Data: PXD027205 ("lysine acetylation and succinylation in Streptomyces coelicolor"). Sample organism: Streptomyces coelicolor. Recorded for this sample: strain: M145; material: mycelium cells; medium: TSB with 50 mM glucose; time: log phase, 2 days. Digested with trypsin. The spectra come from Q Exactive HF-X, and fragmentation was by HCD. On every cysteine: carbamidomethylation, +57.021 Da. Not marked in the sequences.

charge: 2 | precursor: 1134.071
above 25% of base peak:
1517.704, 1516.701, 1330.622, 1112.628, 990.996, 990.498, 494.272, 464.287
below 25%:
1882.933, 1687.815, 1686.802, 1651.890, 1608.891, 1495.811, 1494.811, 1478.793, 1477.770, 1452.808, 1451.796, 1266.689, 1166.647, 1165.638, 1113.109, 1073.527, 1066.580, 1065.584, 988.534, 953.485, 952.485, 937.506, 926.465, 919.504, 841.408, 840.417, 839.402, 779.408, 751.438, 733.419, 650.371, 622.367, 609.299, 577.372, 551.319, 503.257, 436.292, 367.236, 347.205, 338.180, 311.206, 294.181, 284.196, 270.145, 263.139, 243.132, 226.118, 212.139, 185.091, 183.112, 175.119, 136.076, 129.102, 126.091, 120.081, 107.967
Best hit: ISSPPVK[Acetyl]WPCFFGIDFATR [99%]
Modifications: acetylation on K7
Elemental formula: C108H155N25O27S
Share of listed intensity explained: 62%
Backbone bonds with an ion: 12 of 18
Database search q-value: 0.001
Species: Streptomyces coelicolor
Precursor neutral mass: 2266.127 Da
Annotation:
120.081 → F immonium
126.091 → K(ac)-NH3 immonium
175.119 → y1+
183.112 → b2-H2O+
270.145 → b3-H2O+
294.181 → internal-PPV
347.205 → y3+
367.236 → internal-PVK[Acetyl]
464.287 → internal-PPVK[Acetyl]
494.272 → y4+
609.299 → y5+
733.419 → b7-H2O+
751.438 → b7+
779.408 → y7+
919.504 → b8-H2O+
926.465 → y8+
937.506 → b8+
990.498 → y16++
990.996 → y16++ M+1
1073.527 → y9+
1330.622 → y11+
1516.701 → y12+
1517.704 → y12+ M+1
1686.802 → y13+
1687.815 → y13+ M+1
1882.933 → y15+